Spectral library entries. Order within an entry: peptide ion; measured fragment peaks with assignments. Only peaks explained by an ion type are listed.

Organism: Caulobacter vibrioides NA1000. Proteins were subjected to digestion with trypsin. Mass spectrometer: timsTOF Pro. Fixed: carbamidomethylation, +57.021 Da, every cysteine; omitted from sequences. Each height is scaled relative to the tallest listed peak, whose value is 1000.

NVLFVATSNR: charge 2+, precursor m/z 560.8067
197.093 ... 23 b(2)-NH3
214.116 ... 52 b(2)
272.131 ... 19 y(2)-NH3
310.174 ... 46 b(3)-NH3
327.199 ... 96 b(3)
359.162 ... 38 y(3)-NH3
360.224 ... 35 internal VLF
376.194 ... 67 y(3)
419.227 ... 31 internal FVAT
474.271 ... 154 b(4)
477.239 ... 300 y(4)
548.277 ... 567 y(5)
647.345 ... 825 y(6)
794.411 ... 1000 y(7)
889.485 ... 26 y(8)-H2O
907.500 ... 620 y(8)
Confidence: 99%

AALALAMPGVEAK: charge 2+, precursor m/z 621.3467
218.148 ... 47 y(2)
256.164 ... 189 b(3)
327.197 ... 132 b(4)
329.174 ... 58 y(3)-H2O
347.194 ... 67 y(3)
412.291 ... 43 a(5)
440.283 ... 183 b(5)
483.327 ... 76 a(6)
511.319 ... 275 b(6)
550.316 ... 67 y(11) 2+
582.313 ... 55 y(6)-H2O
600.334 ... 1000 y(6)
642.362 ... 132 b(7)
731.369 ... 774 y(7)
802.413 ... 885 y(8)
915.492 ... 213 y(9)
986.528 ... 408 y(10)
Confidence: 99%

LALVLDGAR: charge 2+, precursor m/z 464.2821
213.160 ... 13 internal LV
266.149 ... 30 y(5) 2+
284.195 ... 11 internal ALV
286.150 ... 13 y(3)-NH3
298.209 ... 148 b(3)
303.175 ... 276 y(3)
306.675 ... 16 y(6)-H2O 2+
397.284 ... 48 b(4)
399.227 ... 12 y(8)-NH3 2+
401.176 ... 116 y(4)-NH3
418.201 ... 341 y(4)
513.283 ... 19 y(5)-H2O
514.260 ... 58 y(5)-NH3
531.286 ... 837 y(5)
613.324 ... 22 y(6)-NH3
630.355 ... 1000 y(6)
743.439 ... 872 y(7)
814.478 ... 416 y(8)
Confidence: 99%

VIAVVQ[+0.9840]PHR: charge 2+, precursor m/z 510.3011
284.194 ... 136 b(3)
368.704 ... 32 y(6) 2+
383.266 ... 22 b(4)
404.225 ... 69 y(7) 2+
409.229 ... 276 y(3)
538.270 ... 122 y(4)
620.319 ... 23 y(5)-NH3
637.340 ... 601 y(5)
736.410 ... 181 y(6)
790.418 ... 45 y(7)-NH3
807.445 ... 1000 y(7)
920.529 ... 16 y(8)
Confidence: 99%

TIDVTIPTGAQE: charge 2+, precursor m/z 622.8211
215.137 ... 16 b(2)
229.116 ... 17 internal ID
258.104 ... 46 y(2)-H2O
298.136 ... 69 internal DVT-H2O
316.150 ... 23 internal DVT
327.163 ... 51 internal PTGA
330.161 ... 92 b(3)
429.235 ... 23 b(4)
455.224 ... 91 internal PTGAQ
505.228 ... 43 y(5)
512.270 ... 289 b(5)-H2O
530.280 ... 111 b(5)
584.272 ... 47 y(6)-H2O
602.276 ... 1000 y(6)
615.368 ... 17 a(6)
625.355 ... 188 b(6)-H2O
643.361 ... 24 b(6)
715.363 ... 79 y(7)
798.403 ... 16 y(8)-H2O
880.477 ... 19 b(9)-H2O
951.514 ... 30 b(10)-H2O
Confidence: 99%